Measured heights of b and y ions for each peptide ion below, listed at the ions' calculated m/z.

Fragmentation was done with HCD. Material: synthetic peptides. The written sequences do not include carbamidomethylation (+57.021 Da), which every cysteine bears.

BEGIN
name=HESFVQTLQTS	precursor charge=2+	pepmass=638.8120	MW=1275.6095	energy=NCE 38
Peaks
	106.0499; 253 y1
	207.0975; 589 y2
	267.1088; 835 b2
	300.6425; 124 b5(2+)
	335.1561; 100 y3
	354.1408; 265 b3
	364.6718; 119 b6(2+)
	415.1956; 144 b7(2+)
	471.7376; 10 b8(2+)
	501.2092; 664 b4
	586.2908; 16 b10(2+)
	600.2776; 999 b5
	728.3362; 508 b6
	829.3839; 349 b7
	942.4680; 107 b8
	1070.5265; 36 b9
END

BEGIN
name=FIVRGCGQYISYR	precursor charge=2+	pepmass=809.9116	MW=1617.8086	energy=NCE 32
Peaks
	175.1190; 714 y1
	261.1598; 425 b2
	338.1823; 120 y2
	425.2143; 146 y3
	459.7343; 136 b8(2+)
	516.3293; 232 b4
	541.2660; 91 b9(2+)
	630.3011; 175 y10(2+)
	679.8353; 107 y11(2+)
	701.3617; 113 y5
	886.4418; 218 y7
	918.4614; 314 b8
	1046.4724; 135 y8
	1081.5248; 420 b9
	1103.4939; 999 y9
	1194.6088; 284 b10
	1281.6409; 237 b11
	1444.7042; 182 b12
END

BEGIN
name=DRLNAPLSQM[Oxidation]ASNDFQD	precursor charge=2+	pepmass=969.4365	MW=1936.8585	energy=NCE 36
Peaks
	134.0448; 145 y1
	262.1034; 380 y2
	272.1353; 239 b2
	385.2194; 74 b3
	409.1718; 105 y3
	434.2378; 61 b8(2+)
	498.2671; 33 b9(2+)
	499.2623; 560 b4
	570.2994; 999 b5
	571.7848; 142 b10(2+)
	667.3522; 132 b6
	725.2737; 26 y6
	780.4363; 682 b7
	867.4683; 304 b8
	995.5269; 394 b9
	1142.5623; 127 b10
	1213.5994; 51 b11
	1300.6315; 39 b12
	1529.7013; 39 b14
END

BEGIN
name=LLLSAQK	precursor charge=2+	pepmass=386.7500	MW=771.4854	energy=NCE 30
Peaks
	147.1128; 192 y1
	227.1754; 319 b2
	275.1714; 157 y2
	346.2085; 139 y3
	433.2405; 403 y4
	546.3246; 999 y5
	659.4086; 346 y6
END

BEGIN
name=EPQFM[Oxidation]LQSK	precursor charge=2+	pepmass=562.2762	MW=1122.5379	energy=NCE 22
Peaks
	147.1128; 188 y1
	227.1026; 11 b2
	234.1448; 999 y2
	311.6651; 11 y5(2+)
	355.1612; 12 b3
	362.2034; 568 y3
	385.1993; 38 y6(2+)
	449.2286; 857 y7(2+)
	475.2875; 920 y4
	497.7549; 197 y8(2+)
	502.2296; 11 b4
	622.3229; 859 y5
	769.3913; 894 y6
	890.4077; 14 b7
	897.4499; 582 y7
END

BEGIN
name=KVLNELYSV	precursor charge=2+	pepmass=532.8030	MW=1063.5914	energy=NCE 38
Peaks
	118.0863; 588 y1
	205.1183; 999 y2
	228.1707; 37 b2
	292.6738; 14 b5(2+)
	341.2547; 107 b3
	455.2976; 55 b4
	474.2635; 5 b8(2+)
	584.3402; 393 b5
	697.4243; 301 b6
	860.4876; 71 b7
	947.5197; 12 b8
END

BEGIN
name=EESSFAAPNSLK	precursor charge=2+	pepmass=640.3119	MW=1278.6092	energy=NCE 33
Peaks
	147.1128; 54 y1
	259.0925; 190 b2
	260.1969; 36 y2
	346.1245; 31 b3
	347.2289; 109 y3
	424.2372; 10 y8(2+)
	461.2718; 53 y4
	558.3246; 999 y5
	580.2249; 3 b5
	629.3617; 527 y6
	651.2620; 3 b6
	700.3988; 627 y7
	847.4672; 223 y8
	934.4993; 122 y9
	1021.5313; 194 y10
	1150.5739; 6 y11
END